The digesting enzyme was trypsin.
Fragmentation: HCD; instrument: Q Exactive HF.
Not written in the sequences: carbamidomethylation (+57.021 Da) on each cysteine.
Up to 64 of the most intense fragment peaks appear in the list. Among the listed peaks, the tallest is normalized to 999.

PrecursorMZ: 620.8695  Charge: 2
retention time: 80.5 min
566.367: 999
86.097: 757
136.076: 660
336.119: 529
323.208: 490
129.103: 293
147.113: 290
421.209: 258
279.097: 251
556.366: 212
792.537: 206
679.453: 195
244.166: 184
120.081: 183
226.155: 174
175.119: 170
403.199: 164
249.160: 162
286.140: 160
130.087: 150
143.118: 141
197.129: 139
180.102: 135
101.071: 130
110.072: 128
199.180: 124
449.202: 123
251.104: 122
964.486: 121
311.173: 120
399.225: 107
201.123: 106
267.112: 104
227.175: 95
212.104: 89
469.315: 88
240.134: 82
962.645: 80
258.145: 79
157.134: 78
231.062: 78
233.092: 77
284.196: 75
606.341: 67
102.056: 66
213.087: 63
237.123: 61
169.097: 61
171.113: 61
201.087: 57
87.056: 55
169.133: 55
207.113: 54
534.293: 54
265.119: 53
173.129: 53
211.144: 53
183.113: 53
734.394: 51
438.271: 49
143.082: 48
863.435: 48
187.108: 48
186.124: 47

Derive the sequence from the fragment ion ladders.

The neutral mass of the precursor (m/z 620.8695, 2+) is 1239.724 Da.

y ladder from the C-terminus, baseline water + proton = 19.018:
y1 147.113: +128.095 = K
y2 244.166: +97.053 = P
y4 469.315: +225.149 = a gap that may be K + P (this step gives no order)
y5 566.367: +97.052 = P
y6 679.453: +113.086 = L/I
y7 792.537: +113.084 = L/I
y9 962.645: +170.108 = a gap that may be A + V, or G + L/I (this step gives no order)
Spacing between the final y ion and MH+: 278.09 = a gap that may be D + Y, or M + M(+15.99) (this step gives no order)

b series, read from the N-terminus, beginning at a proton (1.007):
b2 279.097: +278.090 = a gap that may be D + Y, or F + M, or M + M(+15.99) (this step gives no order)
b3 336.119: +57.022 = G
b4 449.202: +113.083 = L/I

The steps fix {278.090}GLLLP{225.149}PK, where a mass stands for residues that they leave open. I and L are not distinguished.

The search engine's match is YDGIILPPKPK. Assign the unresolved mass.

YD accounts for the 278.090 gap (calc. 278.090).
PK accounts for the 225.149 gap (calc. 225.148).
The whole peptide comes to 1239.723 Da, against 1239.724 measured.

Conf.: 0.99
Annotated peaks: 86.10 Imm-L/I; 129.10 y1-H2O; 130.09 y1-NH3; 136.08 Imm-Y; 143.12 internal GI-CO; 147.11 y1; 171.11 internal GI; 199.18 internal II-CO; 211.14 internal LP; 226.16 y2-H2O; 227.18 internal II; 244.17 y2; 251.10 a2; 279.10 b2; 284.20 internal GII; 286.14 internal DGI; 323.21 internal PPK; 336.12 b3; 399.23 internal DGII; 421.21 a4; 449.20 b4; 469.32 y4; 566.37 y5; 679.45 y6; 792.54 y7; 962.65 y9